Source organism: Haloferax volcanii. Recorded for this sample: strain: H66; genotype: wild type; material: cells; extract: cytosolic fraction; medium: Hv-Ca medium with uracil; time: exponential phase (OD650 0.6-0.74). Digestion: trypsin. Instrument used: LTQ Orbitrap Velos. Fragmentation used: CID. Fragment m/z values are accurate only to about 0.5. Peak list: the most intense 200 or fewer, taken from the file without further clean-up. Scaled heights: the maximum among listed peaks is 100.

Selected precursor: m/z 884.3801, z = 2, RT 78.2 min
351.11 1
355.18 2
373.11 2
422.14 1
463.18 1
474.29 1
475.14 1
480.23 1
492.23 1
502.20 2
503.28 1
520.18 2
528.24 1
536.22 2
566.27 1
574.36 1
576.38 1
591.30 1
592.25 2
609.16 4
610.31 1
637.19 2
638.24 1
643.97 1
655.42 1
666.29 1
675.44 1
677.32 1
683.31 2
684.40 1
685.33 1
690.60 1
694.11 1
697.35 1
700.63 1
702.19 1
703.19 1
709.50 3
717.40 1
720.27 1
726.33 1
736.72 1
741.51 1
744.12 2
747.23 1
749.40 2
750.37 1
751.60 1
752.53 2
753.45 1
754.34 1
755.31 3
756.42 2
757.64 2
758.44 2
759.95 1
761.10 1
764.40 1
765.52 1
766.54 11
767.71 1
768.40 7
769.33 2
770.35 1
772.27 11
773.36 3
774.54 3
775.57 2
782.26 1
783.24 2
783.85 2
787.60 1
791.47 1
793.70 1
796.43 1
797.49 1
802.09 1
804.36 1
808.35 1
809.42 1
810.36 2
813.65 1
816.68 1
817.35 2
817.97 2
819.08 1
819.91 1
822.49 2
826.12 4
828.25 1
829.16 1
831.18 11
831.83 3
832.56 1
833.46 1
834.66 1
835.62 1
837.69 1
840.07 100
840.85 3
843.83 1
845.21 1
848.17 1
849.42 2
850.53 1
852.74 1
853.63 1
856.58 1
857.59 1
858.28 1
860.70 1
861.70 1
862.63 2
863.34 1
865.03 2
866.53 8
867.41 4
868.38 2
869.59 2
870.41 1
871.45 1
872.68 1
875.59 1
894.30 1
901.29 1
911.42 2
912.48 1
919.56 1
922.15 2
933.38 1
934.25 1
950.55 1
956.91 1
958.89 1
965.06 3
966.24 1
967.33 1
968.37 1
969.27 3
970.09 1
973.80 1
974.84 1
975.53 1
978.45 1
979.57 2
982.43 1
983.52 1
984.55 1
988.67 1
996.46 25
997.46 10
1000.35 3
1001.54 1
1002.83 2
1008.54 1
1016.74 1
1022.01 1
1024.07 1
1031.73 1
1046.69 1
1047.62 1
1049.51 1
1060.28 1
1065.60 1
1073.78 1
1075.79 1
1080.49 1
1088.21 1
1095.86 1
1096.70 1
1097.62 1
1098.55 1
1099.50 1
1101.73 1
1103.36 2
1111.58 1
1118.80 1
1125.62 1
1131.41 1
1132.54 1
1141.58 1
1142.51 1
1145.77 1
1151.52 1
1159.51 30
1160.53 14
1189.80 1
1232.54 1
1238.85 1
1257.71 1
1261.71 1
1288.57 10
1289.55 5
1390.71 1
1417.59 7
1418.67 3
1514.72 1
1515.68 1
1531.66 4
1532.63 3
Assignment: DAIEHAMDLYEENFA 0.99
Error: -0.1 ppm
Cleavages seen: 7 of 14
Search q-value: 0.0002
Protein match: Inorganic pyrophosphatase (ipp, D4GT97)
Residues: 163-177
Species: Haloferax volcanii
Labelled peaks:
- 840.07: b14++
- 1159.51: b10
- 996.46: b9
- 1160.53: b10 M+1
- 766.54: b13++
- 772.27: y6
- 1288.57: b11
- 997.46: b9 M+1
- 768.40: b7
- 1417.59: b12
- 1289.55: b11 M+1
- 609.16: y5
- 1531.66: b13
- 1418.67: b12 M+1
- 1532.63: b13 M+1
- 1000.35: y8
- 773.36: y6 M+1
- 755.31: y6-NH3
- 817.97: y14-H2O++
- 769.33: b7 M+1
- 756.42: y6-NH3 M+1
- 1001.54: y8 M+1
- 610.31: y5 M+1